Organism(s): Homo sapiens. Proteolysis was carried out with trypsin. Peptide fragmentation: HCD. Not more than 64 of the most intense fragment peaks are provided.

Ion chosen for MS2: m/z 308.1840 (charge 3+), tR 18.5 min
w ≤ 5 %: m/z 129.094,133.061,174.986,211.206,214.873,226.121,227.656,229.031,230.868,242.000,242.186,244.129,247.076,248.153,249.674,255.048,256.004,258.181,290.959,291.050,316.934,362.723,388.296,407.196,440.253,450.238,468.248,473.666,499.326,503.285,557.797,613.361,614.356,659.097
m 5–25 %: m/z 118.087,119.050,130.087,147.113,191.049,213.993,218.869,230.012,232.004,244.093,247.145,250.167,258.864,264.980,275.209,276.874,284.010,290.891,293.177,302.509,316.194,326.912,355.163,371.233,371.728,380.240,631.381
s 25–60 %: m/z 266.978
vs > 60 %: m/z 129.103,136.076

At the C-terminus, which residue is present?
K, that is, lysine.

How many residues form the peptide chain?
A total of 7 residues.

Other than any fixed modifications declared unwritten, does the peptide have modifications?
No.

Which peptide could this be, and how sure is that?
YKDQIKK
Probability correct: 0.99

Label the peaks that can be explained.
imm. Y 136.08
y1-18 129.10
y6^2 380.24
y5 631.38
y5^2 316.19
y1-17 130.09
y1 147.11
y6-17^2 371.73
y6-18^2 371.23
precursor-17^3 302.51
int. DQ 244.09
y4-17^2 250.17
y2 275.21
y4-17 499.33
y5-17 614.36
y3 388.30
b3 407.20
int. KD 244.13
int. IK 242.19
y2-17 258.18

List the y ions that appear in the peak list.
y1, y2, y3, y5 and y6.

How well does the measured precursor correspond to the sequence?
The theoretical value, m/z 308.1834, yields a relative error of +2.0 ppm.

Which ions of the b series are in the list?
b3.

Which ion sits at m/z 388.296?
It is y3 at m/z 388.296: the last 3 residues (IKK), charge 1+.